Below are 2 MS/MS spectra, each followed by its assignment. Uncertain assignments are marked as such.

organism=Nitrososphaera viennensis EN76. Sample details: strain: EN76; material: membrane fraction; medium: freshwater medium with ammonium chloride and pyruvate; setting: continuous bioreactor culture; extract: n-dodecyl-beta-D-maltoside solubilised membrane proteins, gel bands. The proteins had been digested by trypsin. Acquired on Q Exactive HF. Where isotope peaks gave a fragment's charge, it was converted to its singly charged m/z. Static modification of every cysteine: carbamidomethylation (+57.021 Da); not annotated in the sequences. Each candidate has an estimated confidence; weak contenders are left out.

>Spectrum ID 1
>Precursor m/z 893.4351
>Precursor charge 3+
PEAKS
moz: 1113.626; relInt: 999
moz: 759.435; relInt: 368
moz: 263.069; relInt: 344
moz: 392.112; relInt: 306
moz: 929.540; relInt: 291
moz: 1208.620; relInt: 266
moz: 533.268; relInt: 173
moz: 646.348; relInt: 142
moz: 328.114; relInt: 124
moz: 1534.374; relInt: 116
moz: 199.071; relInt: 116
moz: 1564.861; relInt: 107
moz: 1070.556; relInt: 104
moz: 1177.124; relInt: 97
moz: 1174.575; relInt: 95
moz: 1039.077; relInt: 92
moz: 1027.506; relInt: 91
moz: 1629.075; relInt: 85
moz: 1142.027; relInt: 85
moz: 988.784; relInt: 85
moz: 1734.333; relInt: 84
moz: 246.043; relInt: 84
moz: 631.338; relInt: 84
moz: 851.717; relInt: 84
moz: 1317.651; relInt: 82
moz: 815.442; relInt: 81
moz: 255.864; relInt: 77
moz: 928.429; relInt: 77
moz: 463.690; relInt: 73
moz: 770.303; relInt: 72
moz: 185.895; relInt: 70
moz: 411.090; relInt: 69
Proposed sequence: DM[+15.9949]EFVQFHPTGIM[+15.9949]PSGILITEGAR, probability 0.90
Mass error: -1.7 ppm
Intensity explained: 67%
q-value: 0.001
Order taken from the database: D1-M2, V5-M13, P14-S15, G16-I17, T20-R24
Labelled peaks: b2-CH4SO at 199.07; b2 at 263.07; b3-CH4SO at 328.11; b3 at 392.11; y5 at 533.27; y6 at 646.35; y7 at 759.44; y9 at 929.54; y20++ at 1070.56; y11 at 1113.63; y22++ at 1208.62; y16-CH4SO at 1564.86

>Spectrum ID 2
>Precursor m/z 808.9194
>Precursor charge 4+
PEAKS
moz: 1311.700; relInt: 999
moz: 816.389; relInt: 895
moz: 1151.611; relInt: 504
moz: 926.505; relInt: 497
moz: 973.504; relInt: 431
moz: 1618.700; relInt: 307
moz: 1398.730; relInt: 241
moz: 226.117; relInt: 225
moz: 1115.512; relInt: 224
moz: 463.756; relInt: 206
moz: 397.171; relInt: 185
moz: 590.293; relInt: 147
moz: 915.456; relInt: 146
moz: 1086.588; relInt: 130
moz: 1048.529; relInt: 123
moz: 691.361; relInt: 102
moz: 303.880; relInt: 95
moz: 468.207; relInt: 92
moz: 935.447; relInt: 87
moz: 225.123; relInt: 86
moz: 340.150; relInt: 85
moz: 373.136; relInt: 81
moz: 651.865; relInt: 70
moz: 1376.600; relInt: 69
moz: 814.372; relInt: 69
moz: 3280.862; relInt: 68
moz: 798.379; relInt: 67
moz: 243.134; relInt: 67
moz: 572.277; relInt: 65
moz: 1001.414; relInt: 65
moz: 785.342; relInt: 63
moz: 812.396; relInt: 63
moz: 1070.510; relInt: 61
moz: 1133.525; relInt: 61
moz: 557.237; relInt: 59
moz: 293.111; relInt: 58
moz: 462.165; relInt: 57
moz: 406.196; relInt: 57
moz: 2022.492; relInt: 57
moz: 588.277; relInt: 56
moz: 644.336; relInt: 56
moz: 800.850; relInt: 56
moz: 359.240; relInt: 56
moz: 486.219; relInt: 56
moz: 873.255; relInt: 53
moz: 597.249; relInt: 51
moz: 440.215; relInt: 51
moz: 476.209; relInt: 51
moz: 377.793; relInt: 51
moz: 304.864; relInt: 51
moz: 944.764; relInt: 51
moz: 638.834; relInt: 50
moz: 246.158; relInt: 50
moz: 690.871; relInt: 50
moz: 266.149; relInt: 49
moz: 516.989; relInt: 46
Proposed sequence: YELLATGTGQPPAPQSVEEIPQPPLQQSTR, probability 0.60
Labelled peaks: b2 at 293.11; b3 at 406.20; y8++ at 463.76; b6 at 691.36; y8 at 926.51; y10 at 1151.61